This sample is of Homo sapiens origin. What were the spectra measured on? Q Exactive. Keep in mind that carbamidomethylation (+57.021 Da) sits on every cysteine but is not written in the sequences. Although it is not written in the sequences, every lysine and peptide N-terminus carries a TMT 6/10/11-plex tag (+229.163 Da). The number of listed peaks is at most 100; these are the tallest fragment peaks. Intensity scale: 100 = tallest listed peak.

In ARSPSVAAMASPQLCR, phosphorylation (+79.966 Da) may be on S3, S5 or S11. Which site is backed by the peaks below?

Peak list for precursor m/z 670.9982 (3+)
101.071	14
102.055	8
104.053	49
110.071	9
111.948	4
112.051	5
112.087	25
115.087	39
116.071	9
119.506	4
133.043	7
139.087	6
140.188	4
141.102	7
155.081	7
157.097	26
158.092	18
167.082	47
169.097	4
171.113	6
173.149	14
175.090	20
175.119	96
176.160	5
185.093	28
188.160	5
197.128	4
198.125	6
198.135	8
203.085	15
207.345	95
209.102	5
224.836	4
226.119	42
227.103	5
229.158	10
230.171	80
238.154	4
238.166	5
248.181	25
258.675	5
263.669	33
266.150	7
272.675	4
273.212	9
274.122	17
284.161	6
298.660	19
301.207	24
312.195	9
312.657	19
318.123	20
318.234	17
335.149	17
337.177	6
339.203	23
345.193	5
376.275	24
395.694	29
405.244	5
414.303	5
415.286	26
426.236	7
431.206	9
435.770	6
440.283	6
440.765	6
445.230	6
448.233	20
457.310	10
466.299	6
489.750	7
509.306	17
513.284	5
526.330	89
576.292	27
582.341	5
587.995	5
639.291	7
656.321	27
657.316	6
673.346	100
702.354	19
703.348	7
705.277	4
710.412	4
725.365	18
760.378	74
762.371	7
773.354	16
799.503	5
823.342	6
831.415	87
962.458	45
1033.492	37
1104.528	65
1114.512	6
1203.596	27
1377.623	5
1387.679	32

The site of modification is S3; the peptide is ARS[+79.9663]PSVAAMASPQLCR. A fit to b3++ at 312.657 and y13 at 1387.679 is obtained with S3 and not with S5. S3 accounts for y6 at 760.378, y7 at 831.415 and y10 at 1104.528, which S11 cannot do.

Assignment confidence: secure, 99%
Peak labels: {"y1": 175.119, "y2": 335.149, "y3": 448.233, "y4": 576.292, "y5": 673.346, "y5++": 337.177, "y6": 760.378, "y7": 831.415, "y8": 962.458, "y9": 1033.492, "y10": 1104.528, "y11": 1203.596, "y13": 1387.679, "b1": 301.207, "b2": 457.310, "b2++": 229.158, "b3++": 312.657, "b7++": 489.750, "y1-NH3": 158.092, "y2-NH3": 318.123, "y3-NH3": 431.206, "y5-NH3": 656.321, "b2-NH3": 440.283, "b3-H3PO4": 526.330, "b3-H3PO4++": 263.669, "b4-H2O": 703.348, "b4-H3PO4++": 312.195, "b5-H3PO4": 710.412, "b5-H2O++": 395.694, "b6-H3PO4++": 405.244, "b6-H2O++": 445.230, "b7-H3PO4++": 440.765, "a1": 273.212, "internal PS-CO": 157.097, "internal PS-H2O": 167.082, "internal VA": 171.113, "internal AM-CO": 175.090, "internal PS": 185.093, "internal PQ-CO": 198.125, "internal AM": 203.085, "internal PQ": 226.119, "internal PSV-H2O": 266.150, "internal LC": 274.122, "internal PSV": 284.161, "internal PQL": 339.203, "internal SPQL": 426.236, "Imm-Q": 101.071, "Imm-M": 104.053, "Imm-R-NH3": 112.087, "Imm-C(cam)": 133.043, "intact tag": 230.171, "y5-NH3 isotope": 657.316}